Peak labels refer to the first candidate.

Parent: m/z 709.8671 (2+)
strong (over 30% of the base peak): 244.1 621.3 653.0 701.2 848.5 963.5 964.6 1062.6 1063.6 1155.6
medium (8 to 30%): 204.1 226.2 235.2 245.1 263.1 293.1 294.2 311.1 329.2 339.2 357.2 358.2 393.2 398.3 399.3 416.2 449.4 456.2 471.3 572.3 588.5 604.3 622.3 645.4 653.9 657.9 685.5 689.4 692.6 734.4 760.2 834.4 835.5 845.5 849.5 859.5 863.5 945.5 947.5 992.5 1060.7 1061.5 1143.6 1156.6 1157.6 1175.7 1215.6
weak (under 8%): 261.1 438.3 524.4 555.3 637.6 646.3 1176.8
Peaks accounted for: y2 +GK 204.1, y4 +PD 416.2, y5 +R 572.3, y6 +L 685.5, y7 +Y 848.5, y8 +D 963.5, y9 +V 1062.6, y10 +L 1175.7, y10(2+) 588.5, y11(2+) +N 645.4, b2 +EN 244.1, b3 +L 357.2, b4 +V 456.2, b6 +DY 734.4, b10 1215.6, y4-H2O 398.3, y5-NH3 555.3, y8-H2O 945.5, b2-H2O 226.2, b3-H2O 339.2, b4-H2O 438.3, a3 329.2, precursor-H2O(2+) 701.2, b3 13C 358.2, y7 13C 849.5, y8 13C 964.6, y9 13C 1063.6, y10 13C 1176.8
Sequences that fit:
1) ENLVDYLRPDGK | almost certain
Modified residues: none | Calculated monoisotopic mass: 1417.7201 Da | Mass error: -0.3 ppm | Explained intensity: 55% | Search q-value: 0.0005 | Observed mass: 1417.720 Da | Residues whose order the peaks leave open: P9-D10, G11-K12

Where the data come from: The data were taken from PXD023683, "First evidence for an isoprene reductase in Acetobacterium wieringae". Experimental condition: organism: enrichment culture (Acetobacterium wieringae and Comamonas sp.); material: cells; medium: H2/bicarbonate minimal medium; treatment: isoprene; time: 10 days. Enzyme used for proteolysis: trypsin. The instrument was Orbitrap Fusion Lumos, and the fragmentation method was HCD. The fragment scans are low resolution (about ±0.5 m/z).